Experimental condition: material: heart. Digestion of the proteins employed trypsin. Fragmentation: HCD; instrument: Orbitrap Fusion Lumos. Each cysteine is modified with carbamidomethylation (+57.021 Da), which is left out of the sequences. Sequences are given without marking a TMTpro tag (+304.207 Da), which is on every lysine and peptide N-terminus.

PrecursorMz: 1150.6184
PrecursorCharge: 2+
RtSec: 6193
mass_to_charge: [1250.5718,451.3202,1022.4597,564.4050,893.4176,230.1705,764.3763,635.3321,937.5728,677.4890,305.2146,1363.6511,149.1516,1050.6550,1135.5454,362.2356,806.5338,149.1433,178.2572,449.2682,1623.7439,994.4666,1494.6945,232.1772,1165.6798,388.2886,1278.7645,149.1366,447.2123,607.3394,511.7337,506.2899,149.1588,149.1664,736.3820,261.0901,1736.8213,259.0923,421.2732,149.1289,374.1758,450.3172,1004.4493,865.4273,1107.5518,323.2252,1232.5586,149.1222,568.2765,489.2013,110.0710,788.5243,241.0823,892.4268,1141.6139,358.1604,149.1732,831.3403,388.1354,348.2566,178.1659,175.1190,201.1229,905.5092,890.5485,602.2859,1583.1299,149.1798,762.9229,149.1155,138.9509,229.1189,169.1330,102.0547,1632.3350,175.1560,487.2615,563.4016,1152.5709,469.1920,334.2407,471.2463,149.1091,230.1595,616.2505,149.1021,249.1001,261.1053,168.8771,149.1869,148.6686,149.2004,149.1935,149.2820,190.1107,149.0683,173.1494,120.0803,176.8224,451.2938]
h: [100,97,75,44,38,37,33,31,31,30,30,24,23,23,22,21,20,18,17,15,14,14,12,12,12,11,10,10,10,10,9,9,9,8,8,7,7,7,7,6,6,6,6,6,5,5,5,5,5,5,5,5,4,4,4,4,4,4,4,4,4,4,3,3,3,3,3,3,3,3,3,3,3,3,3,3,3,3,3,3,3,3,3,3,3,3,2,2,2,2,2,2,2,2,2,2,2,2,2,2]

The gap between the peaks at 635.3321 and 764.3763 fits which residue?
The distance between the peaks is 129.0442, which fits the residue mass of glutamate (E), 129.0426.

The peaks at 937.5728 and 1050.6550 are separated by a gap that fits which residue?
Observed difference: 113.0822. Matching residue: leucine or isoleucine (L/I). Residue mass: 113.0841.

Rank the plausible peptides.
GSGEEEEIDIMELLK
Confidence in the match: 0.99
Next best: none close

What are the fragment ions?
imm E at 102.0547, internal ID-CO at 201.1229, internal ID at 229.1189, internal EE-H2O at 241.0823, internal EE at 259.0923, internal ME at 261.0901, tag ion at 305.2146, a1 at 334.2407, internal EID at 358.1604, b1 at 362.2356, internal IME at 374.1758, internal EEE at 388.1354, a2 at 421.2732, b2 at 449.2682, y1 at 451.3202, internal EIDI at 471.2463, internal IMEL at 487.2615, internal DIME at 489.2013, b3 at 506.2899, y2 at 564.4050, a4 at 607.3394, b4 at 635.3321, y3 at 677.4890, a5 at 736.3820, b5 at 764.3763, y4-H2O at 788.5243, y4 at 806.5338, a6 at 865.4273, b6 at 893.4176, y5 at 937.5728, a7 at 994.4666, b7-H2O at 1004.4493, b7 at 1022.4597, y6 at 1050.6550, a8 at 1107.5518, b8 at 1135.5454, parent-H2O 2+ at 1141.6139, y7 at 1165.6798, b9-H2O at 1232.5586, b9 at 1250.5718, y8 at 1278.7645, b10 at 1363.6511, b11 at 1494.6945, b12 at 1623.7439, b13 at 1736.8213

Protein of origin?
Titin (Ttn, A2ASS6), residues 9458 to 9472.

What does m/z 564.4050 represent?
The peak at m/z 564.4050 is the ion y2, which here means the last 2 residues (LK), charge 1+.

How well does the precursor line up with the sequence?
The m/z should be 1150.6130 in theory, so the error is +4.7 ppm.